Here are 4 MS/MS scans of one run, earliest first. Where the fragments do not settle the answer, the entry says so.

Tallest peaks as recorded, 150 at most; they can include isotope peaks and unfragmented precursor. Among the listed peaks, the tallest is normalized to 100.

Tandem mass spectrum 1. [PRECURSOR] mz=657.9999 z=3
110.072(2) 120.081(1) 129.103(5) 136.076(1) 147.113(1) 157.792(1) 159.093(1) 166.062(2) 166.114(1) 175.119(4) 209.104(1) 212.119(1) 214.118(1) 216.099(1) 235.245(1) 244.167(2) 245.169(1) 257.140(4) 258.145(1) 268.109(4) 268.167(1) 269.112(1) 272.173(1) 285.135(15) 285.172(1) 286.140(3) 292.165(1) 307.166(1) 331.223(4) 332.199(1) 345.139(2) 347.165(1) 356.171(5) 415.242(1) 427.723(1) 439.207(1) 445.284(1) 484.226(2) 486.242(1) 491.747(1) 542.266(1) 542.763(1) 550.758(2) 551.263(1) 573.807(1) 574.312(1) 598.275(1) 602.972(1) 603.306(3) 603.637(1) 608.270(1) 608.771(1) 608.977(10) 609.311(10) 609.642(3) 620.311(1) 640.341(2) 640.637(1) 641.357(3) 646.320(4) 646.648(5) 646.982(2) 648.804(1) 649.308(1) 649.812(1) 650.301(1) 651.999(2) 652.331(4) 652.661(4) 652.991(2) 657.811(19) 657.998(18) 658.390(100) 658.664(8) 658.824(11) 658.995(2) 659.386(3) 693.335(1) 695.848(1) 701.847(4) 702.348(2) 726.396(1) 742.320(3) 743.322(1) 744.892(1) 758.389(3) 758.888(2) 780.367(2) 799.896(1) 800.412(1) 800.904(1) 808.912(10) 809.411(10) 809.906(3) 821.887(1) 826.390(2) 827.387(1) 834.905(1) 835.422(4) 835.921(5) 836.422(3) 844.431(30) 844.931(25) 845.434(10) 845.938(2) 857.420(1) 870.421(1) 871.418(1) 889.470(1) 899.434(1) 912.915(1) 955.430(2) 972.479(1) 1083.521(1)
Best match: none found

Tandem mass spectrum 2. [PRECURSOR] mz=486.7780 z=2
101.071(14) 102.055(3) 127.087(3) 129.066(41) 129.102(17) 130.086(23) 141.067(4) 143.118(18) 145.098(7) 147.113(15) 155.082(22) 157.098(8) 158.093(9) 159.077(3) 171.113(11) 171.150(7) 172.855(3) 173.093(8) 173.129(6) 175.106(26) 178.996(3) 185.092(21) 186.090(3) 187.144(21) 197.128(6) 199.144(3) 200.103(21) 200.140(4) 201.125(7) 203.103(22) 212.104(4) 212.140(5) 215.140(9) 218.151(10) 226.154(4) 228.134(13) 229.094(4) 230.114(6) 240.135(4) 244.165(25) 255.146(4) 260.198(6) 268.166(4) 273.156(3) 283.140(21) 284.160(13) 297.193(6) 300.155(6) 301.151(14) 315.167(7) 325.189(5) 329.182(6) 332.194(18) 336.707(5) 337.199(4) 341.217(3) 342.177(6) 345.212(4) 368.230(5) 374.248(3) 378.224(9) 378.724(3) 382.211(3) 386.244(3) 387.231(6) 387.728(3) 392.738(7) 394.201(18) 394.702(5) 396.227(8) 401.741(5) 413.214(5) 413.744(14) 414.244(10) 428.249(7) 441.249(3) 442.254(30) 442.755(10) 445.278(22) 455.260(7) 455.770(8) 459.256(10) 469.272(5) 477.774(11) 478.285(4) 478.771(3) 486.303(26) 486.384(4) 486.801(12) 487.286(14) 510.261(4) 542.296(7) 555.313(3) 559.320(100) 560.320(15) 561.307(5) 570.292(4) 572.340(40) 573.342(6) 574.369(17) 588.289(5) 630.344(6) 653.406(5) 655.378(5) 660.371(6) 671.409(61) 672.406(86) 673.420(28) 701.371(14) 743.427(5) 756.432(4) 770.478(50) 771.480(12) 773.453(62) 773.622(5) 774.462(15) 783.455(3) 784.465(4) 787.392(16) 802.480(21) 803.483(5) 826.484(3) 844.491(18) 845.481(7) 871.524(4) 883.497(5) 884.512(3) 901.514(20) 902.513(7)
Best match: AGATINLNAK
Match confidence: very strong, 99%
Other possibilities: none
Chemical formula: C41H73N13O14; Theoretical neutral mass: 971.5400 Da; Protein match: Signal peptidase I (Celly_0251, F0RH48); Protein positions: 424-433; Protein's organism: Cellulophaga lytica
Assigned peaks:
a2: 101.07
b2: 129.07
y1-18: 129.10
y1-17: 130.09
int AT-28: 145.10
y1: 147.11
int AT-18: 155.08
int AT: 173.09
int TI-28: 187.14
int TI-18: 197.13
b3: 200.10
y2-18: 200.14
y2-17: 201.13
int GAT-18: 212.10
int TI: 215.14
y2: 218.15
int IN: 228.13
int GAT: 230.11
a4: 273.16
b4-18: 283.14
b4: 301.15
y3-17: 315.17
int TIN: 329.18
y3: 332.19
y6^2: 336.71
int INL: 341.22
int NLN: 342.18
y7-18^2: 378.22
y7-18^2 isotope: 378.72
y7^2: 387.23
b5-18: 396.23
int NLNA: 413.21
y8-18^2: 413.74
y8-18^2 isotope: 414.24
y4-17: 428.25
y9-18^2: 442.25
y9-18^2 isotope: 442.76
y4: 445.28
int INLN: 455.26
p-18^2: 477.77
y5-17: 542.30
y5: 559.32
y5 isotope: 560.32
y6-17: 655.38
y6: 672.41
y7-17: 756.43
y7: 773.45
y7 isotope: 774.46
y8-18: 826.48
y8: 844.49
y9-18: 883.50
y9: 901.51
y9 isotope: 902.51

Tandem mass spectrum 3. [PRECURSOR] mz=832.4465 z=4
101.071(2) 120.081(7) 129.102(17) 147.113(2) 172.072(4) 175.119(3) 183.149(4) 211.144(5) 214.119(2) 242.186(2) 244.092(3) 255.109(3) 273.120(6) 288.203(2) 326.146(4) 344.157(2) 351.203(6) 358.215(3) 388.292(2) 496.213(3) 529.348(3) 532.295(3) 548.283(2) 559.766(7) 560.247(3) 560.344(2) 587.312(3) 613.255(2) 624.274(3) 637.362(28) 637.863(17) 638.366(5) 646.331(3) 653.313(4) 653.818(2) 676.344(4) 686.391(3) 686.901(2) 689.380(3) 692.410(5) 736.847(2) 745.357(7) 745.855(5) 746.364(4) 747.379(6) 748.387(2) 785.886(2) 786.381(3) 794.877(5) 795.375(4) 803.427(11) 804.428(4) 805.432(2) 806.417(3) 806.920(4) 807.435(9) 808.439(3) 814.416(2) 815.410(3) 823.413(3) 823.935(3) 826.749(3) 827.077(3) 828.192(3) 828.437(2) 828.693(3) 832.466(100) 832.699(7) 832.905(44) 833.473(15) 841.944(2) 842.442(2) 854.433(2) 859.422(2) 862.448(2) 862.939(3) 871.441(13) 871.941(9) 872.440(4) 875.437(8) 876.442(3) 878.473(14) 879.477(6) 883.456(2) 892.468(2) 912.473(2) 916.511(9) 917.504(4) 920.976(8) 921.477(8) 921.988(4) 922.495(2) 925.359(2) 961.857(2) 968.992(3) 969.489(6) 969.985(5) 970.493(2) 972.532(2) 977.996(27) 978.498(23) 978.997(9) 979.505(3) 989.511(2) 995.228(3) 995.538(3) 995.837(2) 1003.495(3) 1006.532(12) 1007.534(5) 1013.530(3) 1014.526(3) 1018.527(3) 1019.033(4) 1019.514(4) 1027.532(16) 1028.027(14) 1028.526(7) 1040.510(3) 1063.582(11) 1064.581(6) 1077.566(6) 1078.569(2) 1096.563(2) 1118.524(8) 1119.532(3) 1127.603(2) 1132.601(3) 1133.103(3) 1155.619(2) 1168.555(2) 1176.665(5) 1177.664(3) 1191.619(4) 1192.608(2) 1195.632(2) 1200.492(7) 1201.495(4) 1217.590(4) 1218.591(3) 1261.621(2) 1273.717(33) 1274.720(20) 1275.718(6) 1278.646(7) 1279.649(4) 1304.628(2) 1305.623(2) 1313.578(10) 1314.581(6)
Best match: GNTATNATKPAKVETGAEVNVPLFINEGDKIK
Match confidence: very strong, 99%
Other possibilities: none
Chemical formula: C145H240N40O49; Theoretical neutral mass: 3325.7518 Da; Protein match: Elongation factor P (efp, F0RCQ1); Protein positions: 143-174; Protein's organism: Cellulophaga lytica
Assigned peaks:
imm. F: 120.08
y1-18: 129.10
y1: 147.11
b2: 172.07
int PL-28: 183.15
int PL: 211.14
int VN: 214.12
y2-18: 242.19
int NE: 244.09
b3-18: 255.11
b3: 273.12
b4-18: 326.15
b4: 344.16
int PLF: 358.22
y3: 388.29
y9^2: 532.30
y5: 560.34
b7-17: 613.26
y11^2: 637.36
y11^2 isotope: 637.86
y11^2 2nd isotope: 638.37
y12^2: 686.90
y6: 689.38
y7: 803.43
y7 isotope: 804.43
y7 2nd isotope: 805.43
b17^2: 806.92
p-17^4: 828.19
p-17^4 isotope: 828.44
p-17^4 2nd isotope: 828.69
b9: 859.42
b18^2: 871.44
b18^2 isotope: 871.94
b18^2 2nd isotope: 872.44
y8: 916.51
b19^2: 920.98
b19^2 isotope: 921.48
b20-18^2: 968.99
b20-17^2: 969.49
b20-17^2 isotope: 969.99
b20-17^2 2nd isotope: 970.49
y18^2: 972.53
b20^2: 978.00
b20^2 isotope: 978.50
b20^2 2nd isotope: 979.00
b20^2 3rd isotope: 979.51
b21-18^2: 1018.53
b21-18^2 isotope: 1019.03
y9: 1063.58
y9 isotope: 1064.58
b23^2: 1132.60
b23^2 isotope: 1133.10
b12: 1155.62
y10: 1176.67
y10 isotope: 1177.66
y11: 1273.72
y11 isotope: 1274.72
y11 2nd isotope: 1275.72
Apparently also in the isolation window: LRYDQAQQDVSNAQADYQIIR [z=3] - y1 175.12, y2 288.20, y4 529.35, b4 548.28, b5 676.34, y5 692.41, b6 747.38, y6 807.44, b7 875.44, y7 878.47, b8 1003.50, y8 1006.53, y9 1077.57, b9 1118.52, y10 1191.62, b10 1217.59, y11 1278.65, b11 1304.63

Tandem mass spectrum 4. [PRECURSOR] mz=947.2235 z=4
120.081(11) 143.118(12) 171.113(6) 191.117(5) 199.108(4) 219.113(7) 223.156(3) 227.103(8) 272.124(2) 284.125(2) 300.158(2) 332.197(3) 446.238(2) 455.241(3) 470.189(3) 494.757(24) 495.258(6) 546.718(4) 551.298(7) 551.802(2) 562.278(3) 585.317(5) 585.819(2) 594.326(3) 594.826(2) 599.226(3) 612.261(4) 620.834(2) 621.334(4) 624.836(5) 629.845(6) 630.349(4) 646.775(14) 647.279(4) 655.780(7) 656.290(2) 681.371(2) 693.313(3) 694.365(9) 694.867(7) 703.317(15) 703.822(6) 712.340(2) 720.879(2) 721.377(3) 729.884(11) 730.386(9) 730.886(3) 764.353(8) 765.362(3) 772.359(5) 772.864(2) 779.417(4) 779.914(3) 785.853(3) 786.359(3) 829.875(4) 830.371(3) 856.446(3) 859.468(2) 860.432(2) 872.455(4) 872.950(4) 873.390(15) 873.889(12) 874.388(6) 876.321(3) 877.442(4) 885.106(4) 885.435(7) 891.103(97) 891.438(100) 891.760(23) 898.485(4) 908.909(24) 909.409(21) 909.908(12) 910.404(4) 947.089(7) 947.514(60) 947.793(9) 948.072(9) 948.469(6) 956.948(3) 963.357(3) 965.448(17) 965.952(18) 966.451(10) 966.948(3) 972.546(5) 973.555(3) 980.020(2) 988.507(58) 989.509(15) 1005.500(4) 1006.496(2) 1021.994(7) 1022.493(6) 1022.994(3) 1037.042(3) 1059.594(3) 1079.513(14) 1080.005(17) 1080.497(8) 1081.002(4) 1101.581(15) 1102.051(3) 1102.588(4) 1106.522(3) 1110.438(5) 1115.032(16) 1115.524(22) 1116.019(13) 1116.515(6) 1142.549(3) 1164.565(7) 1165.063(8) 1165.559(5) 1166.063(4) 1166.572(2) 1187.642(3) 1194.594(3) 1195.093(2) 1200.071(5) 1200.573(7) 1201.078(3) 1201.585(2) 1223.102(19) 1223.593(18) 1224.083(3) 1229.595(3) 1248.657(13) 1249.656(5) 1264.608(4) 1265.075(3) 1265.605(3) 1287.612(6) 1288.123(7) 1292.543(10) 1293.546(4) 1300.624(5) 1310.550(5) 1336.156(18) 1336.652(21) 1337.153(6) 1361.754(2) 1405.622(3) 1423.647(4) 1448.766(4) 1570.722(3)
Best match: AFLNGKLDLSQAEAVADLIASDNEASHQIAMQQMR
Match confidence: very strong, 99%
Other possibilities: none
Chemical formula: C160H261N47O55S2; Theoretical neutral mass: 3784.8513 Da; Protein match: tRNA modification GTPase MnmE (mnmE, F0REK8); Protein positions: 136-170; Protein's organism: Cellulophaga lytica
Assigned peaks:
imm. F: 120.08
a2: 191.12
b2: 219.11
int AEA: 272.12
int EAV: 300.16
b3: 332.20
b4: 446.24
y4: 562.28
b11-18^2: 585.32
b11-18^2 isotope: 585.82
b11^2: 594.33
b11^2 isotope: 594.83
b12-18^2: 620.83
b12-17^2: 621.33
b12^2: 629.85
b12^2 isotope: 630.35
y5: 693.31
b13^2: 694.37
b13^2 isotope: 694.87
b14-18^2: 720.88
b14-17^2: 721.38
b14^2: 729.88
b14^2 isotope: 730.39
b14^2 2nd isotope: 730.89
y6: 764.35
y6 isotope: 765.36
y13^2: 772.36
y13^2 isotope: 772.86
b15^2: 779.42
b15^2 isotope: 779.91
y14^2: 829.88
y14^2 isotope: 830.37
b8: 859.47
b17^2: 872.46
b17^2 isotope: 872.95
y15^2: 873.39
y15^2 isotope: 873.89
y15^2 2nd isotope: 874.39
y7: 877.44
y16^2: 908.91
y16^2 isotope: 909.41
y16^2 2nd isotope: 909.91
y16^2 3rd isotope: 910.40
y17-17^2: 956.95
y17^2: 965.45
y17^2 isotope: 965.95
y17^2 2nd isotope: 966.45
y17^2 3rd isotope: 966.95
b9: 972.55
b9 isotope: 973.56
y8: 1005.50
y8 isotope: 1006.50
y18^2: 1021.99
y18^2 isotope: 1022.49
y18^2 2nd isotope: 1022.99
b10: 1059.59
y19^2: 1079.51
y20-17^2: 1106.52
y20^2: 1115.03
y20^2 isotope: 1115.52
y20^2 2nd isotope: 1116.02
y20^2 3rd isotope: 1116.52
y9: 1142.55
y21^2: 1164.57
y21^2 isotope: 1165.06
y21^2 2nd isotope: 1165.56
y21^2 3rd isotope: 1166.06
b11: 1187.64
y22^2: 1200.07
y22^2 isotope: 1200.57
y22^2 2nd isotope: 1201.08
y22^2 3rd isotope: 1201.59
y10: 1229.60
y23^2: 1264.61
y11: 1300.62

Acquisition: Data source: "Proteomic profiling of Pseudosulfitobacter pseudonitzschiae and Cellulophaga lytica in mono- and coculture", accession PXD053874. The study covers Cellulophaga lytica and Pseudosulfitobacter pseudonitzschiae. The sample: material: cells from agar colonies; medium: RMAR agar (1.2% agar). The sample was digested using trypsin. The spectra come from Orbitrap Exploris 480, and fragmentation was by HCD.